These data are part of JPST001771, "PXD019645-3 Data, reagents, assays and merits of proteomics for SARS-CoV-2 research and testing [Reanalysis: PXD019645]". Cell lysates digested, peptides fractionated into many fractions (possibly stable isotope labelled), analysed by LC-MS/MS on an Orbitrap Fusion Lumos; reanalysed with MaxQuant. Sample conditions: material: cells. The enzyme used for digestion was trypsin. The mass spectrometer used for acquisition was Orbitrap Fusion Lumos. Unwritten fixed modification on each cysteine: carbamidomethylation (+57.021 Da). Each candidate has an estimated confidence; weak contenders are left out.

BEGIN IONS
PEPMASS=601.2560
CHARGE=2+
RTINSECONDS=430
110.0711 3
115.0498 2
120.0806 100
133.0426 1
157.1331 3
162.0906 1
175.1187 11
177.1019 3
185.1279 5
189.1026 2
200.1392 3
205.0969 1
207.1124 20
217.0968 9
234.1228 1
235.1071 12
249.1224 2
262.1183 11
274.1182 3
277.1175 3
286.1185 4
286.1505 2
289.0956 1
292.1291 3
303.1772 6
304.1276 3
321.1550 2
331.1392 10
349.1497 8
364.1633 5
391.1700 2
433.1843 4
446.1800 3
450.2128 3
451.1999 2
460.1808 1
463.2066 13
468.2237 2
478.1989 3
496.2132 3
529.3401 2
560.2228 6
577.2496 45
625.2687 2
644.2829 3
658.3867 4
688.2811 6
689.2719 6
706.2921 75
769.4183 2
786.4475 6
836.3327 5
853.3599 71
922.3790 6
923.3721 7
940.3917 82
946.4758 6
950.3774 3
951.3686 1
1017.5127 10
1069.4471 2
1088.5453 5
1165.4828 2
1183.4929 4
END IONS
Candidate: GGFSFENCQR, almost certain, 99%
PTMs: only the fixed ones
Formula: C50H72N16O17S
Precursor mass error: -0.6 ppm
Share of listed intensity explained: 85%
Cleavages seen: 8 of 9
Observed mass: 1200.497 Da
Residues the ladder does not order: none
Annotation: {"175.1187": "y(1)+ +R", "303.1772": "y(2)+ +Q", "463.2066": "y(3)+ +C", "577.2496": "y(4)+ +N", "706.2921": "y(5)+ +E", "853.3599": "y(6)+ +F", "940.3917": "y(7)+ +S", "115.0498": "b(2)+ +GG", "262.1183": "b(3)+ +F", "349.1497": "b(4)+ +S", "496.2132": "b(5)+ +F", "286.1505": "y(2)-NH3+", "446.1800": "y(3)-NH3+", "560.2228": "y(4)-NH3+", "688.2811": "y(5)-H2O+", "689.2719": "y(5)-NH3+", "836.3327": "y(6)-NH3+", "922.3790": "y(7)-H2O+", "923.3721": "y(7)-NH3+", "1069.4471": "y(8)-H2O+", "331.1392": "b(4)-H2O+", "234.1228": "a(3)+", "321.1550": "a(4)+", "468.2237": "a(5)+", "177.1019": "GF-CO internal", "205.0969": "GF internal", "207.1124": "FS-CO internal", "217.0968": "FS-H2O internal", "235.1071": "FS internal", "249.1224": "FE-CO internal", "274.1182": "GFS-H2O internal", "277.1175": "FE internal", "289.0956": "CQ internal", "292.1291": "GFS internal", "120.0806": "imm(F)", "133.0426": "imm(C(cam))"}